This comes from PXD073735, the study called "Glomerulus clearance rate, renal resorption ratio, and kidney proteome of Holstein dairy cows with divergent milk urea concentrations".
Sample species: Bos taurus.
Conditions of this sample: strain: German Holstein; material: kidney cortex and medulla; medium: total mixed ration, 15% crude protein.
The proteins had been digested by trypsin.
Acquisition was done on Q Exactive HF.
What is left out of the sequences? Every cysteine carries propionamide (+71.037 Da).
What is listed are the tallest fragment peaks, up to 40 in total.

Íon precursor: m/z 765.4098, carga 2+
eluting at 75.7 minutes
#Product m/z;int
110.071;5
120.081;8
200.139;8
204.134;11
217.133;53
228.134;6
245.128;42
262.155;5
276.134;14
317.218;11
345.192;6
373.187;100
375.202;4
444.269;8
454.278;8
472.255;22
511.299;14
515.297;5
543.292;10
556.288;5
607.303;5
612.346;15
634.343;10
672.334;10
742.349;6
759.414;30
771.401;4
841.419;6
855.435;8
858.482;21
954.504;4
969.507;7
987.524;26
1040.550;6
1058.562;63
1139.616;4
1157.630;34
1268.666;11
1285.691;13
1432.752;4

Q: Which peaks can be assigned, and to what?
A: 110.071 immonium H; 120.081 immonium F; 200.139 internal-QV-CO; 204.134 y2; 217.133 a2; 228.134 internal-QV; 245.128 b2; 276.134 internal-FQ; 317.218 y3; 345.192 a3; 373.187 b3; 375.202 internal-FQV; 454.278 y4; 472.255 b4; 511.299 y5; 515.297 a5; 543.292 b5; 607.303 b11++; 612.346 y6; 634.343 y12-H2O++; 672.334 b6; 759.414 y7; 771.401 b7; 858.482 y8; 969.507 y9-H2O; 987.524 y9; 1040.550 y10-H2O; 1058.562 y10; 1139.616 y11-H2O; 1157.630 y11; 1268.666 y12-NH3; 1285.691 y12; 1432.752 y13

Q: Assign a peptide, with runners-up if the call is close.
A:
- PFQVAEVFTGHLGK [99%]

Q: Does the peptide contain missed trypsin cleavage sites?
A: The peptide contains none.